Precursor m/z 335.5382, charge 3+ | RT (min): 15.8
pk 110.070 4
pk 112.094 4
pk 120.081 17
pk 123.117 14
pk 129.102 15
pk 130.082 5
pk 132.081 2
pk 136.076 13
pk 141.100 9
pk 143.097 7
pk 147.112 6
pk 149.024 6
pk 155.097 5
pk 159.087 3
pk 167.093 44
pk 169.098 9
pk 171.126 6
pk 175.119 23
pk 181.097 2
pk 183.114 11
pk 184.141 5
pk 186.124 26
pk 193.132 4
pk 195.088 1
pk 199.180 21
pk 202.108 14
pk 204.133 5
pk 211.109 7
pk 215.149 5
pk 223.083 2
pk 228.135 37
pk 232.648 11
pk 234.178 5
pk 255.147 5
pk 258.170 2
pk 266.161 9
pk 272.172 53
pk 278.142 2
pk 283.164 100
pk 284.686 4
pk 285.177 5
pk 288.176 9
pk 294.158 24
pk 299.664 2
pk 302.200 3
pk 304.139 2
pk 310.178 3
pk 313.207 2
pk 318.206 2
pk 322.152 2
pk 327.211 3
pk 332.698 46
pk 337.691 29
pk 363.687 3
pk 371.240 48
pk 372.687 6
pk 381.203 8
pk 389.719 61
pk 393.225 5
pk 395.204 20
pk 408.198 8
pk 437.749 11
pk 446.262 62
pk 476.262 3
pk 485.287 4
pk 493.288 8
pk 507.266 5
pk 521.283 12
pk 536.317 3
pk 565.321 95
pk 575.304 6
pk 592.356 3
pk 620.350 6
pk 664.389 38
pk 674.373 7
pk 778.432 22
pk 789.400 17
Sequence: ILNVH[+57.0215]VPR (90%)
Chemical formula: C45H77N15O11 | Calculated mass: 1003.5927 Da | Intensity explained: 65% | Cleavages seen: 7 of 7 | Protein match: BPI fold-containing family B member 2 (BPIFB2, Q8N4F0) | Position in protein: 71-78 | Protein's organism: Homo sapiens
Fragment ions: 283.164 is y4++ | 565.321 is y4 | 446.262 is y7++ | 389.719 is y6++ | 272.172 is y2 | 371.240 is y3 | 332.698 is y5++ | 664.389 is y5 | 228.135 is int LN | 186.124 is y3++ | 294.158 is int VH[+57.0215] | 175.119 is y1 | 778.432 is y6 | 199.180 is a2 | 521.283 is int LNVH[+57.0215] | 437.749 is y7-NH3++ | 266.161 is int VH[+57.0215]-CO | 408.198 is int NVH[+57.0215] | 381.203 is y6-NH3++ | 255.147 is y2-NH3 | 507.266 is int NVH[+57.0215]V | 393.225 is int VH[+57.0215]V | 110.070 is imm. H

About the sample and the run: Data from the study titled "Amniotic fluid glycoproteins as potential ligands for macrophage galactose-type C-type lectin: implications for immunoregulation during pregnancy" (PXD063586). The biological source of the sample is Homo sapiens. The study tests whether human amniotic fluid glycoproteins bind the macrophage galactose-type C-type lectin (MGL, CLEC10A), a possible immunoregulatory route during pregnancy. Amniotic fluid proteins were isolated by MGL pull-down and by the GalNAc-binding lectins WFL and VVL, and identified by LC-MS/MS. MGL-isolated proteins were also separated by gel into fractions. Experimental condition: material: amniotic fluid. The digest was prepared with trypsin. The data come from Orbitrap Exploris 480.